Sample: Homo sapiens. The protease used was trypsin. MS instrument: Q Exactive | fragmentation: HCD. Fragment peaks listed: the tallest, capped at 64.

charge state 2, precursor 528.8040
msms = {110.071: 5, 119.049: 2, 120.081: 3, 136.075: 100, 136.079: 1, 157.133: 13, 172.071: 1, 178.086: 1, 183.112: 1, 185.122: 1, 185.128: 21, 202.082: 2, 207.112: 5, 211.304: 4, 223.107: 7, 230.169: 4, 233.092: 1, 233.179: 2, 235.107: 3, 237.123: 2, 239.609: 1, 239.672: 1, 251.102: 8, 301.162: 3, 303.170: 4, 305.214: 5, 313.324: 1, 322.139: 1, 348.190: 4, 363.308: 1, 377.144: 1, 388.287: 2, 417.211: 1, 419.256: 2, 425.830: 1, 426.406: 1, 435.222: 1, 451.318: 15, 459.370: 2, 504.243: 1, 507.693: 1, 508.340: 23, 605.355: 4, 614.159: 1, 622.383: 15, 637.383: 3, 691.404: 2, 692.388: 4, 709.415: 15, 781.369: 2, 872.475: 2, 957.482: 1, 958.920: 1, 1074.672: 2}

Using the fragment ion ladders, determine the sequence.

In neutral form, the 2+ precursor at m/z 528.8040 has a mass of 1055.593 Da.

y ions in order from the C-terminus, measured from water plus a proton (19.018):
y1 451.318: +432.300 = K(+304.21)
y2 508.340: +57.022 = G
y3 622.383: +114.043 = N
y4 709.415: +87.032 = S
y5 872.475: +163.060 = Y
End of the y ladder to MH+: 184.13 = perhaps A + L/I (order unknown)

b series | from N-terminus | start H+ (1.007):
b2 185.128: +184.121 = perhaps A + L/I (order unknown)
b3 348.190: +163.062 = Y
b4 435.222: +87.032 = S
What remains between the final b ion and the whole peptide (MH+, less water)? 603.37 = an unresolved gap

Together the steps give [184.121]YSNGK[TMTpro], with each open stretch written as its mass.

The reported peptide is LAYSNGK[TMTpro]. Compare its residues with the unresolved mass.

184.121 = LA (calculated 184.121)
Total: 1055.594 Da calculated, 1055.593 Da from the precursor.

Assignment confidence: 98%
What each peak is: 451.32 y1, 508.34 y2, 622.38 y3, 709.42 y4, 872.48 y5, 185.13 b2, 348.19 b3, 435.22 b4, 605.36 y3-NH3, 691.40 y4-H2O, 692.39 y4-NH3, 417.21 b4-H2O, 157.13 a2, 172.07 internal-NG, 202.08 internal-SN, 207.11 internal-AY-CO, 223.11 internal-YS-CO, 233.09 internal-YS-H2O, 235.11 internal-AY, 251.10 internal-YS, 322.14 internal-AYS, 136.08 imm(Y), 305.21 tag ion